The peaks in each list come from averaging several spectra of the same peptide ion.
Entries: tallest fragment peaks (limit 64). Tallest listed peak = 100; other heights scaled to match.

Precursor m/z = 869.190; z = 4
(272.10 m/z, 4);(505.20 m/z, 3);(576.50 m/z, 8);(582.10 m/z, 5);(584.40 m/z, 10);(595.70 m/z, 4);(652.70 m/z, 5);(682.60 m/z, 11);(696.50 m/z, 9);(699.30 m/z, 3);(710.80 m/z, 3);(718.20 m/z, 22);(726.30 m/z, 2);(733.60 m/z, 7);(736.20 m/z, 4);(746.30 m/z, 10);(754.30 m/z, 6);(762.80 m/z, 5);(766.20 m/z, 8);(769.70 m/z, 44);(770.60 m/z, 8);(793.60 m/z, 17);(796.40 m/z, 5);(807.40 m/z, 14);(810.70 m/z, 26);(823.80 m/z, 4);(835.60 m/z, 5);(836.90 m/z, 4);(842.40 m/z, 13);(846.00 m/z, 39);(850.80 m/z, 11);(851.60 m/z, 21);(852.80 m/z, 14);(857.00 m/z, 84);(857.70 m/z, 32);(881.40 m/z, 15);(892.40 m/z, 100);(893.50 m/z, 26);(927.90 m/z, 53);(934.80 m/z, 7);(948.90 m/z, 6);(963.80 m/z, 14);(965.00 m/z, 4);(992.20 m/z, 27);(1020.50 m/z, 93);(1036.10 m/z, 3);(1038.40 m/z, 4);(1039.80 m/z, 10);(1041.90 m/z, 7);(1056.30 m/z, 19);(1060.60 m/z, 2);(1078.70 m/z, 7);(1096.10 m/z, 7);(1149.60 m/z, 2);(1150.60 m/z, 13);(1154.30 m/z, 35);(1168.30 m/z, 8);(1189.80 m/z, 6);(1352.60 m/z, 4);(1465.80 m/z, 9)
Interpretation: ELLLNIGSGAGAAPVAGGAAAPAAADGEAPAEEKEEAK
P(correct): 0.90
Modified residues: none | Monoisotopic mass: 3472.7322 Da | Intensity explained: 68% | Cleavages seen: 9 of 37 | Protein's organism: Schizosaccharomyces pombe | Residues whose order the peaks leave open: E1-I6, G7-A12, P14-V15, P22-K38
Peak identities: 857.00 is y17^2 | 892.40 is y18^2 | 927.90 is y19^2 | 963.80 is y20^2 | 1020.50 is y22^2 | 1056.30 is y23^2 | 1154.30 is y25^2 | 769.70 is y25^3 | 1189.80 is y26^2 | 793.60 is y26^3 | 696.50 is b6 | 584.40 is b13^2 | 682.60 is b15^2 | 718.20 is b16^2 | 810.70 is b19^2 | 846.00 is b20^2 | 881.40 is b21^2 | 1078.70 is b12-18 | 1149.60 is b13-18 | 1150.60 is b13-17 | 836.90 is b20-18^2 | 992.20 is y21^2 or b24-18^2

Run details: Sample source (organism): Schizosaccharomyces pombe. Method used for fragmentation: CID. Expect fragment mass errors of up to 0.5 m/z.